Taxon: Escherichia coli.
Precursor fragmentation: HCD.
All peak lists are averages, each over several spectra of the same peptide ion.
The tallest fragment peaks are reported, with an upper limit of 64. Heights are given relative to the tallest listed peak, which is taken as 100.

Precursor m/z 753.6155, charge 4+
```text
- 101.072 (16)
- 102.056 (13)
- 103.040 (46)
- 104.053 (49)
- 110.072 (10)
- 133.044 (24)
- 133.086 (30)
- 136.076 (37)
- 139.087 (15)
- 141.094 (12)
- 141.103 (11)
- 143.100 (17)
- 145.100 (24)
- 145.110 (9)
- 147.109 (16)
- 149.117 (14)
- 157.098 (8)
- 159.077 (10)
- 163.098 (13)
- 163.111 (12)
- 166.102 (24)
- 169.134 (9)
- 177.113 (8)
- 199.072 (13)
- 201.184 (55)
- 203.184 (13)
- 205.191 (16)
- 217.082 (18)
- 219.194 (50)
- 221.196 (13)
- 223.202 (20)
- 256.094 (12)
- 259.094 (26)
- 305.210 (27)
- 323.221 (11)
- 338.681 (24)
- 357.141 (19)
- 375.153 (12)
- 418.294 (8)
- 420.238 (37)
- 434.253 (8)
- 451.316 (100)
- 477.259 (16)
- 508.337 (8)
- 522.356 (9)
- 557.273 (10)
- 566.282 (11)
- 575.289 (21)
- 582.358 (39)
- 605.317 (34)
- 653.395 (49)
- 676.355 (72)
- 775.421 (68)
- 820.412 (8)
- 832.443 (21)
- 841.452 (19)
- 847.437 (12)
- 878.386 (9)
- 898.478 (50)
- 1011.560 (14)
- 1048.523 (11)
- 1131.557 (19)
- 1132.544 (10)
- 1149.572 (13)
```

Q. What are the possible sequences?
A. (itraq8)-N(deam)GQAVGTN(deam)TIGSSEAC(cam)M(ox)LGGMAMK(itraq8)
Chance of being right: 99%

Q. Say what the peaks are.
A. 101.072 = imm(Q), 102.056 = imm(E), 104.053 = imm(M), 133.044 = imm(C(cam)), 157.098 = internal VG, 159.077 = internal GT, 199.072 = internal TN(deam)-H2O, 217.082 = internal TN(deam), 305.210 = cleaved tag, 375.153 = internal GTN(deam)T, 420.238 = b1, 451.316 = y1, 477.259 = b2, 582.358 = y2, 605.317 = b3, 653.395 = y3, 676.355 = b4, 775.421 = b5, 832.443 = b6, 841.452 = y5, 898.478 = y6, 1011.560 = y7, 1048.523 = b8, 1131.557 = b9-H2O, 1132.544 = b9-NH3, 1149.572 = b9

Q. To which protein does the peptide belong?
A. Glutamate decarboxylase alpha (gadA, P69908), residues 115 to 138 (other genes whose proteins hold it: 1).

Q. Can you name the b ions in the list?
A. b1, b2, b3, b4, b5, b6, b8 and b9.

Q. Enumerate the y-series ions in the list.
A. y1, y2, y3, y5, y6 and y7.

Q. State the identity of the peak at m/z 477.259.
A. The peak at m/z 477.259 is the ion b2, which here means the first 2 residues (NG), charge 1+.